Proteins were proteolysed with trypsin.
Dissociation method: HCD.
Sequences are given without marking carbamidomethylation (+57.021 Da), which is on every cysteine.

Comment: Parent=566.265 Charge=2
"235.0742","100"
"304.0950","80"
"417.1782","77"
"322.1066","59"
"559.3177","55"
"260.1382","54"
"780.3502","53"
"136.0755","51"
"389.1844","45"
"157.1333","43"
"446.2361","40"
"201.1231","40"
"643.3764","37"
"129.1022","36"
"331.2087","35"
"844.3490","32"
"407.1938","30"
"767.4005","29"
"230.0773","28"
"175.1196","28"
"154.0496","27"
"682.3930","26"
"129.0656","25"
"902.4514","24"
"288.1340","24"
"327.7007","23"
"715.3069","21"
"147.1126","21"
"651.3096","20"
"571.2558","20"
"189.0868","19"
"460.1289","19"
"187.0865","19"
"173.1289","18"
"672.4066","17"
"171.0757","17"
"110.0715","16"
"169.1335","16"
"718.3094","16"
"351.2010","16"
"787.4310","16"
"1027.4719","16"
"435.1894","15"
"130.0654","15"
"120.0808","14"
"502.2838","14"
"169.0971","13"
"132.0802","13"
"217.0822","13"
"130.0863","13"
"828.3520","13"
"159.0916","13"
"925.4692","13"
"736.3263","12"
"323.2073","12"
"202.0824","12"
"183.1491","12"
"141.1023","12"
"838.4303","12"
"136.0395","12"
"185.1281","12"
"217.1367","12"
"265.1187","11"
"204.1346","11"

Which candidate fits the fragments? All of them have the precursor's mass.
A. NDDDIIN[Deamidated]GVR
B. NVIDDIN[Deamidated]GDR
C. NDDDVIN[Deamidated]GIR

NDDDIIN[Deamidated]GVR (A). b and y ion matches: 9 for A, 1 for B and 6 for C.

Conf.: confident
Interpreted peaks: y1 = 175.1196; y3 = 331.2087; y4 = 446.2361; y5 = 559.3177; y6 = 672.4066; y7 = 787.4310; y8 = 902.4514; b2 = 230.0773; b4 = 460.1289; a2 = 202.0824